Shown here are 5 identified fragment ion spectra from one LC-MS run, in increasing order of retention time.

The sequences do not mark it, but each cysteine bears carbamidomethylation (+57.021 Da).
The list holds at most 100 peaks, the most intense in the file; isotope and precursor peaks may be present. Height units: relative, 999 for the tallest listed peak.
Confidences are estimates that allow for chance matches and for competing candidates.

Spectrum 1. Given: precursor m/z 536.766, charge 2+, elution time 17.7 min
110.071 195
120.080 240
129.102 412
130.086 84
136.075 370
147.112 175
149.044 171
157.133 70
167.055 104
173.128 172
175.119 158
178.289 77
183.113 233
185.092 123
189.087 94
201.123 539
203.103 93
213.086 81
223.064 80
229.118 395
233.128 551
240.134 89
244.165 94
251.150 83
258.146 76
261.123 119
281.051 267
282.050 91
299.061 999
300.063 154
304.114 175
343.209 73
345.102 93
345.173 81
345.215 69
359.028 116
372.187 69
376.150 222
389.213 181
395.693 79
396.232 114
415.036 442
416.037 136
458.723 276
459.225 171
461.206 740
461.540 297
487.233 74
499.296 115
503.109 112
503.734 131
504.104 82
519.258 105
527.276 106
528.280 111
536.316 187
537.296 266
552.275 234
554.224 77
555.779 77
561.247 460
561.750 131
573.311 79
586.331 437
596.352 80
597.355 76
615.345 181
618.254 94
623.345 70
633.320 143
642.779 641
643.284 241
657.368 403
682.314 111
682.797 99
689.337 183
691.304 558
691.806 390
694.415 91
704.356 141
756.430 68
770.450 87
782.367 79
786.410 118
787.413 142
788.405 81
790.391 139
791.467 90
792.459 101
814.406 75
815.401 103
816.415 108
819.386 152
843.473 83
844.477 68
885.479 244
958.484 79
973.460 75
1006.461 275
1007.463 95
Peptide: VGPDASIEER
Reliability: high
Formula: C44H73N13O18 | Calculated monoisotopic mass: 1071.5197 Da | Intensity explained: 9% | Cleavages seen: 6 of 9
Fragment annotation: a2 at 129.10, y8 2+ at 458.72, y8 2+ iso1 at 459.23, y1 at 175.12, y7 at 819.39, y5 at 633.32, y6 at 704.36, y4-H2O at 528.28, y9 at 973.46, y9 2+ at 487.23

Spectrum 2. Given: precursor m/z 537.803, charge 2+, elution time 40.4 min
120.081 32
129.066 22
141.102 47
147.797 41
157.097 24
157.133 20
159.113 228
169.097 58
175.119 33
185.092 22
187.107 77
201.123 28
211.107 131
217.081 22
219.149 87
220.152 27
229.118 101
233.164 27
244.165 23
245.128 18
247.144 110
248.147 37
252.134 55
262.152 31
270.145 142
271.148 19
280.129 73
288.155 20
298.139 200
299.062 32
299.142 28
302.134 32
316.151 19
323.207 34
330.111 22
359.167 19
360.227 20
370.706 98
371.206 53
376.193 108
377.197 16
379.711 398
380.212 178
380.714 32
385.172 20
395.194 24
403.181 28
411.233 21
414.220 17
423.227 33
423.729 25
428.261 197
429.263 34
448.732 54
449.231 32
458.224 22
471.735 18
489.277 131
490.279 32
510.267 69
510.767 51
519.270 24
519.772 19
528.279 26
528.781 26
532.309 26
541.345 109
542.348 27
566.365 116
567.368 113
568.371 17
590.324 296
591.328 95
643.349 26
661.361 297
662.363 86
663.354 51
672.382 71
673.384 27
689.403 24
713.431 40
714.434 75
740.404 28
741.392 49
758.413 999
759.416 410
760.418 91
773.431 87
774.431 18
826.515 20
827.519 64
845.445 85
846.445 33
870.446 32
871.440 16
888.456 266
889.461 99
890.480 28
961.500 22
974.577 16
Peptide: IANLMGISQK
Reliability: very high
Formula: C46H83N13O14S | Calculated monoisotopic mass: 1073.5903 Da | Intensity explained: 30% | Cleavages seen: 4 of 9
Fragment annotation: y7-H2O at 758.41, y7-H2O iso1 at 759.42, y7-H2O 2+ at 379.71, y7-H2O 2+ iso1 at 380.21, y7-H2O iso2 at 760.42, y6 at 663.35, y7-H2O 2+ iso2 at 380.71, y8 at 890.48, y5 at 532.31, y9 at 961.50, a2 at 157.13

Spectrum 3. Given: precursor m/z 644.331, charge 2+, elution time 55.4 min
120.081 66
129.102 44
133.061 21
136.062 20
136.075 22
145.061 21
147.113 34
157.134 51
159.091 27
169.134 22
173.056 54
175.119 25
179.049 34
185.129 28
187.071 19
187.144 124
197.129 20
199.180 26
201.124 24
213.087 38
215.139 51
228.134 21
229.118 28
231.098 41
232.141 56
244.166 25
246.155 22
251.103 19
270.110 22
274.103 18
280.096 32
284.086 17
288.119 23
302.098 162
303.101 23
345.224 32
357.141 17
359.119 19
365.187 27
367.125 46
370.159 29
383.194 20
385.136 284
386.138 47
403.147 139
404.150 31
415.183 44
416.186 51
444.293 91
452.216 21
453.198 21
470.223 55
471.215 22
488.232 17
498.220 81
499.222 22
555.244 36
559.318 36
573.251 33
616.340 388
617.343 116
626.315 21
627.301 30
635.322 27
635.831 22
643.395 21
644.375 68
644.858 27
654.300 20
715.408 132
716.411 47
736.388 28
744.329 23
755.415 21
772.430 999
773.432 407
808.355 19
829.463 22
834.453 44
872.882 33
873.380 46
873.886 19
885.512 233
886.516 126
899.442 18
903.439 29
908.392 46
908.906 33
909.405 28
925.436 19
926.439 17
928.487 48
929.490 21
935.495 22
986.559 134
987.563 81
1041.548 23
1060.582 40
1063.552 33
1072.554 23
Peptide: DGETIGVGDVLGR
Reliability: very high
Formula: C53H90N16O21 | Calculated monoisotopic mass: 1286.6466 Da | Intensity explained: 70% | Cleavages seen: 11 of 12
Fragment annotation: y8 at 772.43, y8 iso1 at 773.43, y6 at 616.34, b4-H2O at 385.14, y9 at 885.51, b3 at 302.10, b4 at 403.15, y10 at 986.56, y7 at 715.41, y9 iso1 at 886.52, TI-CO internal at 187.14, y6 iso1 at 617.34, y4 at 444.29, y10 iso1 at 987.56, b5-H2O at 498.22, y2 at 232.14, b2 at 173.06, TI internal at 215.14, b4-H2O iso1 at 386.14, y7 iso1 at 716.41, ET internal at 231.10, ET-H2O internal at 213.09, y5 at 559.32, b6-H2O at 555.24, b6 at 573.25, y3 at 345.22, b4 iso1 at 404.15, precursor-H2O 2+ at 635.32, y1 at 175.12, GET internal at 288.12, b3 iso1 at 303.10, b5-H2O iso1 at 499.22, GET-H2O internal at 270.11, a2 at 145.06, TI-H2O internal at 197.13, GE internal at 187.07, a3 at 274.10, b3-H2O at 284.09

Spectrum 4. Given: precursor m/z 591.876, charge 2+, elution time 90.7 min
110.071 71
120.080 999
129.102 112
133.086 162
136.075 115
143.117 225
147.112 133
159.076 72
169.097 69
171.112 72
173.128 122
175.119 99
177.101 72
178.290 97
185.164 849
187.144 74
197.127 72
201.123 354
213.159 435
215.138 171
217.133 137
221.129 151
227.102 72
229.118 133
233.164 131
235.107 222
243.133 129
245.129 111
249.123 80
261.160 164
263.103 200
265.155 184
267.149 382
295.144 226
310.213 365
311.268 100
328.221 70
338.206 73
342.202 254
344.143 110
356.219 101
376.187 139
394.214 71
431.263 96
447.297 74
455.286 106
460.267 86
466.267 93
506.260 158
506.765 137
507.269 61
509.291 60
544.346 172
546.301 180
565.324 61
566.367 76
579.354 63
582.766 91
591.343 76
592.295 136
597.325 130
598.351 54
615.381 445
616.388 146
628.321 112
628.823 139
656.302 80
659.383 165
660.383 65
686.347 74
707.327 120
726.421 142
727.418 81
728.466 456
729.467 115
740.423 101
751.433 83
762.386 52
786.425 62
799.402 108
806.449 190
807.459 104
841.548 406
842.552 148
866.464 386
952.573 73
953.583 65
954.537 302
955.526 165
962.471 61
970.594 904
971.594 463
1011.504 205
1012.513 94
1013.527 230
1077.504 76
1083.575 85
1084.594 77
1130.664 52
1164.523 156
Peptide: VIELLALNGLK
Reliability: very high
Formula: C55H99N13O15 | Calculated monoisotopic mass: 1181.7384 Da | Intensity explained: 33% | Cleavages seen: 7 of 10
Fragment annotation: y9 at 970.59, a2 at 185.16, y9 iso1 at 971.59, y7 at 728.47, y6 at 615.38, b2 at 213.16, y8 at 841.55, b3 at 342.20, y5 at 544.35, y8 iso1 at 842.55, y6 iso1 at 616.39, y1 at 147.11, y7 iso1 at 729.47, y1-H2O at 129.10, b4 at 455.29, IEL internal at 356.22, y4 at 431.26, IEL-H2O internal at 338.21, y6-NH3 at 598.35

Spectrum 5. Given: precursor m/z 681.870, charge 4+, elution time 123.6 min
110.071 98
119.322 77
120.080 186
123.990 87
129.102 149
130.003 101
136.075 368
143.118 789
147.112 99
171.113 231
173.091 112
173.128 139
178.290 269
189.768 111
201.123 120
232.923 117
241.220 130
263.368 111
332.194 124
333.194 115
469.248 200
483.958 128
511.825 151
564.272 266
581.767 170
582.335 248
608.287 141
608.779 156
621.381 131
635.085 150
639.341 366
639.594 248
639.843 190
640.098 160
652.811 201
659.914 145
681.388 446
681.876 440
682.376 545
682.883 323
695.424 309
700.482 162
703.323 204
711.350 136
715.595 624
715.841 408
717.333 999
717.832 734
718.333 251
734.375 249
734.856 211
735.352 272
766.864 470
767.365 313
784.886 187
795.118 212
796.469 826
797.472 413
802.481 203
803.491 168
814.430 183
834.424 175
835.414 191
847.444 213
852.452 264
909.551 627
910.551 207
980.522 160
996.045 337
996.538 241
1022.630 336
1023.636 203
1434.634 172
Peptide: GIPTDIHPEEGVSAAEVILTILHAGGK
Reliability: high
Formula: C121H198N32O39 | Calculated monoisotopic mass: 2723.4494 Da | Intensity explained: 36% | Cleavages seen: 10 of 26
Fragment annotation: y8 at 796.47, a2 at 143.12, y9 at 909.55, y8 iso1 at 797.47, y25 4+ at 639.34, y20 2+ at 996.05, y10 at 1022.63, y7 at 695.42, b7 at 734.38, y6 at 582.34, y25 4+ iso1 at 639.59, y20 2+ iso1 at 996.54, b2 at 171.11, y9 iso1 at 910.55, y10 iso1 at 1023.64, y5 at 469.25, y25 4+ iso2 at 639.84, y25 4+ iso3 at 640.10, y10 2+ at 511.83, y1-H2O at 129.10, y4 at 332.19, y1 at 147.11, immonium H at 110.07

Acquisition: Protease for the digest: trypsin. Fragmentation was carried out by HCD, with LTQ Orbitrap as the instrument.